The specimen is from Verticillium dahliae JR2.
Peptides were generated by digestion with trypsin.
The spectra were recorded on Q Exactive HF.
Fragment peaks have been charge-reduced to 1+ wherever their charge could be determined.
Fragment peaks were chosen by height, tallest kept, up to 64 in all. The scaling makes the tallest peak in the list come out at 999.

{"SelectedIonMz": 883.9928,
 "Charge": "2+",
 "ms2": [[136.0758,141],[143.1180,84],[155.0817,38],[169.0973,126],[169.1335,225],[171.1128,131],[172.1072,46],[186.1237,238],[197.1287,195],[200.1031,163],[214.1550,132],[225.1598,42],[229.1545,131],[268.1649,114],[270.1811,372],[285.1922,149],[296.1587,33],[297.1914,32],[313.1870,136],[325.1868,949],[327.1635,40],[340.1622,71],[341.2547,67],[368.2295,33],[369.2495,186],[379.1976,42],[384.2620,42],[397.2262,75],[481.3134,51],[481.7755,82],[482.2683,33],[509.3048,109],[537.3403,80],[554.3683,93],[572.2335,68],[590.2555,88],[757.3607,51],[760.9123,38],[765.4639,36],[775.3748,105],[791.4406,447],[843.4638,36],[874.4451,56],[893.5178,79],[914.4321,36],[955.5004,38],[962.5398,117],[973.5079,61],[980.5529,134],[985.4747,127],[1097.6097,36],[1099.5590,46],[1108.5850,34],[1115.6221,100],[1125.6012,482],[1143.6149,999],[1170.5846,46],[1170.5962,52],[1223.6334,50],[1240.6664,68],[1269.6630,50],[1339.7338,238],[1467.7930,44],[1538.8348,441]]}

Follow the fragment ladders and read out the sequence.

Converting the precursor at m/z 883.9928 (2+) to neutral mass gives 1765.971 Da.

b-ion ladder, read starting at the N-terminus, from a single proton (1.007):
b2 171.1128: +170.1055 = possibly A + V, or G + L/I (order not shown)
b3 270.1811: +99.0683 = V
b4 369.2495: +99.0684 = V
b5 554.3683: +185.1188 = K(+57.02)
b7 765.4639: +211.0956 = possibly N + P (order not shown)
b8 893.5178: +128.0539 = Q
b9 980.5529: +87.0351 = S
b10 1143.6149: +163.0620 = Y
b11 1240.6664: +97.0515 = P
b12 1339.7338: +99.0674 = V
b13 1467.7930: +128.0592 = Q
b14 1538.8348: +71.0418 = A
The whole peptide (MH+ - H2O) lies 210.13 above the last b ion, matching possibly L/I + P (order not shown)

Result: (170.1055 Da)VVK[Carbamidomethyl](211.0956 Da)QSYPVQA(210.13 Da), incomplete where a mass is shown.

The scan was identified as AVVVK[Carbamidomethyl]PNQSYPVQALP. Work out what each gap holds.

170.1055: AV, 170.106 by calculation
211.0956: PN, 211.096 by calculation
210.13: LP, 210.137 by calculation
Whole peptide: calculated 1765.973 Da, measured 1765.971.

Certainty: 0.90
Fragment assignments:
| m/z | ion |
|---|---|
| 229.1545 | y(2) +LP |
| 171.1128 | b(2) +AV |
| 270.1811 | b(3) +V |
| 369.2495 | b(4) +V |
| 554.3683 | b(5) +K[Carbamidomethyl] |
| 765.4639 | b(7) +PN |
| 893.5178 | b(8) +Q |
| 980.5529 | b(9) +S |
| 1143.6149 | b(10) +Y |
| 1240.6664 | b(11) +P |
| 1339.7338 | b(12) +V |
| 1467.7930 | b(13) +Q |
| 1538.8348 | b(14) +A |
| 537.3403 | b(5)-NH3 |
| 962.5398 | b(9)-H2O |
| 481.7755 | b(9)-H2O^2 |
| 482.2683 | b(9)-NH3^2 |
| 1125.6012 | b(10)-H2O |
| 1223.6334 | b(11)-NH3 |
| 760.9123 | b(14)-H2O^2 |
| 143.1180 | a(2) |
| 341.2547 | a(4) |
| 1115.6221 | a(10) |
| 169.1335 | int(PV-CO) |
| 172.1072 | int(QA-CO) |
| 197.1287 | int(PV) |
| 200.1031 | int(QA) |
| 285.1922 | int(VK[Carbamidomethyl]) |
| 313.1870 | int(QAL) |
| 325.1868 | int(PVQ) |
| 340.1622 | int(PNQ) |
| 384.2620 | int(VVK[Carbamidomethyl]) |
| 481.3134 | int(VVK[Carbamidomethyl]P) |
| 509.3048 | int(PVQAL) |
| 590.2555 | int(PNQSY) |
| 136.0758 | imm. Y |